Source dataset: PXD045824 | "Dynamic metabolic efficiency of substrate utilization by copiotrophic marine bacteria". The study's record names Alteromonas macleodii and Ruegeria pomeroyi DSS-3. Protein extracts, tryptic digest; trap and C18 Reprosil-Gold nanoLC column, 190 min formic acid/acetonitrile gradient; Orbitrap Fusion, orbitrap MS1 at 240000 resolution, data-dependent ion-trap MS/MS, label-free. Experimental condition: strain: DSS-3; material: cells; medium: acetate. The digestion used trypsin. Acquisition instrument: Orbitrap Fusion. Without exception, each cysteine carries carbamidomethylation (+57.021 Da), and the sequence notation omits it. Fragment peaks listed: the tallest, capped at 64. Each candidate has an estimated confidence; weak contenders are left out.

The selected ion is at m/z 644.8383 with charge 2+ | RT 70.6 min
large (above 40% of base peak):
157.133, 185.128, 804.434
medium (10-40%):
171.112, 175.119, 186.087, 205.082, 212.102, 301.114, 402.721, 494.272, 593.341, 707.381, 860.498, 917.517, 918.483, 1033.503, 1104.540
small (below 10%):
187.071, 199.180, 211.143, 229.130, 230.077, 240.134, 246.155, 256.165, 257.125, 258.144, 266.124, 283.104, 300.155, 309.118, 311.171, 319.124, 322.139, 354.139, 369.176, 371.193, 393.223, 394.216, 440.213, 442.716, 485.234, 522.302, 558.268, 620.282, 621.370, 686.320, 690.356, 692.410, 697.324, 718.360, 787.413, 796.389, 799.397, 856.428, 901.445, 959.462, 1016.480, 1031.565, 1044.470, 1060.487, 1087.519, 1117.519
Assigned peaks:
- a2, 157.133
- y1, 175.119
- b2, 185.128
- AD internal, 187.071
- NP internal, 212.102
- y2-NH3, 229.130
- DN internal, 230.077
- y2, 246.155
- b3, 256.165
- LAD internal, 300.155
- ADN internal, 301.114
- PNV internal, 311.171
- b4, 371.193
- y3, 393.223
- y7^2+, 402.721
- b5, 485.234
- y4, 494.272
- y5, 593.341
- y6-NH3, 690.356
- y6, 707.381
- y7-NH3, 787.413
- y7, 804.434
- y8-NH3, 901.445
- y8, 918.483
- y9-NH3, 1016.480
- y9, 1033.503
- y10-NH3, 1087.519
- y10, 1104.540
Likeliest peptide: ALADNPNVTFAR [near certain, 99%]
Molecular formula: C56H89N17O18
Theoretical neutral mass: 1287.6571 Da
Precursor error: +3.8 ppm
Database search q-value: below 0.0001
Source protein: Peptide O-xylosyltransferase (SPO3319, Q5LN93)
Organism: Ruegeria pomeroyi
Neutral mass: 1287.662 Da
Apparently also in the isolation window: AVSAYVHQLGGGE [z=2] - b2 171.112, y2 205.082, b3 258.144, y4 319.124, y7 697.324, y8 796.389, b8 856.428, y9 959.462, y11 1117.519